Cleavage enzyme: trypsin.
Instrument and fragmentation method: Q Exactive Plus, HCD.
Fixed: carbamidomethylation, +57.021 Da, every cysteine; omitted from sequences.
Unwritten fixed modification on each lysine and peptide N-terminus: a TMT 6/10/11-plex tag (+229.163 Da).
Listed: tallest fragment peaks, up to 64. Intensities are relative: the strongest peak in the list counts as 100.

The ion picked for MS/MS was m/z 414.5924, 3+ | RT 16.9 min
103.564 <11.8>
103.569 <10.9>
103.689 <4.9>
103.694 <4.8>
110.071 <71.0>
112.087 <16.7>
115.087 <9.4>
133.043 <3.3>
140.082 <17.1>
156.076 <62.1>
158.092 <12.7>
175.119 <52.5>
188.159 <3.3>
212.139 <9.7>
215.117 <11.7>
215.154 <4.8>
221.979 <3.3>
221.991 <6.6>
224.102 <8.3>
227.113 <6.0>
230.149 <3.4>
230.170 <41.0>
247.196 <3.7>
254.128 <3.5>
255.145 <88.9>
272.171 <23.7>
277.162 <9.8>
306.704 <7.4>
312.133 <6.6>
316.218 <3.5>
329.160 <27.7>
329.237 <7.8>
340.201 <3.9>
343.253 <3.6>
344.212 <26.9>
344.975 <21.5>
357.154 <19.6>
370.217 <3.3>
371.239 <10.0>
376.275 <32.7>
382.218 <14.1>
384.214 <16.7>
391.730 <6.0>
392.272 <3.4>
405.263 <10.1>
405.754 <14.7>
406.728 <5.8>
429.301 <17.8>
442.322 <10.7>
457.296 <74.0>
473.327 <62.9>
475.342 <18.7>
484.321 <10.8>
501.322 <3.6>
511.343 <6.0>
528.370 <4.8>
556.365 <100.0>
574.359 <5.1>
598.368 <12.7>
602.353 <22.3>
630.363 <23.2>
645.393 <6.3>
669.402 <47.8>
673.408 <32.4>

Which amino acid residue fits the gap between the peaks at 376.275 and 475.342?
The residue mass of valine (V) is 99.068, which matches the gap of 99.067.

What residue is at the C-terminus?
Lysine (K).

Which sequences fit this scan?
* LTGEHVK: very high

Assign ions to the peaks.
ion	m/z
imm. H	110.071
a(3)	473.327
cleaved tag	230.170
y(1)	376.275
b(4)	630.363
y(2)	475.342
b(5)++	384.214
y(3)++	306.704
b(3)	501.322
b(1)	343.253

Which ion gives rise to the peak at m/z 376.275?
The peak at m/z 376.275 is assigned to y(1), which represents the last residue (K), charge 1+.

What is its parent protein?
Protein translocase subunit SecD (secD, A0A6P1ZJF9), residues 293 to 299.

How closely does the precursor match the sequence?
Expected m/z 414.5921; deviation +0.7 ppm.